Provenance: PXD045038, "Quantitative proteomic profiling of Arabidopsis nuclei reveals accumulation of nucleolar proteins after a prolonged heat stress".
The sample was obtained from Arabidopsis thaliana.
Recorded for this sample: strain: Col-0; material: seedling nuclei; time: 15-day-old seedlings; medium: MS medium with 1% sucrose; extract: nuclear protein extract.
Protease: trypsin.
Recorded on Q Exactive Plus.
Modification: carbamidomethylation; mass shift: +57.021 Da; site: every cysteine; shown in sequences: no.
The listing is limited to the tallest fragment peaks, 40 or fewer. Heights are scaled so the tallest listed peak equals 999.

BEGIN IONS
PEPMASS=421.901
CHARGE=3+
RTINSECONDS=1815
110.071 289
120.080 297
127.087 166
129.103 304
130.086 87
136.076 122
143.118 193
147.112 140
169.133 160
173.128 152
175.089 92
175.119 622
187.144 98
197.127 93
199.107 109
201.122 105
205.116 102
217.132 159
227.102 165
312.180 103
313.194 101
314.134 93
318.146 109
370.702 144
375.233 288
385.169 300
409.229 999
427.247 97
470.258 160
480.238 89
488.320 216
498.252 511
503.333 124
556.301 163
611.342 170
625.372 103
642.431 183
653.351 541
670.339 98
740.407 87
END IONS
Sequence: IPESAIPFPHR [very strong]
Modified residues: none
Intensity explained: 58%
Bonds covered: 6 of 10
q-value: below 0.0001
Measured neutral mass: 1262.681 Da
Identified fragments: 175.12 [y1], 312.18 [y2], 409.23 [y3], 205.12 [y3²⁺], 556.30 [y4], 653.35 [y5], 498.25 [b5], 611.34 [b6], 480.24 [b5-H2O], 470.26 [a5], 199.11 [int PE-CO], 227.10 [int PE], 314.13 [int PES], 385.17 [int PESA], 110.07 [imm. H], 120.08 [imm. F]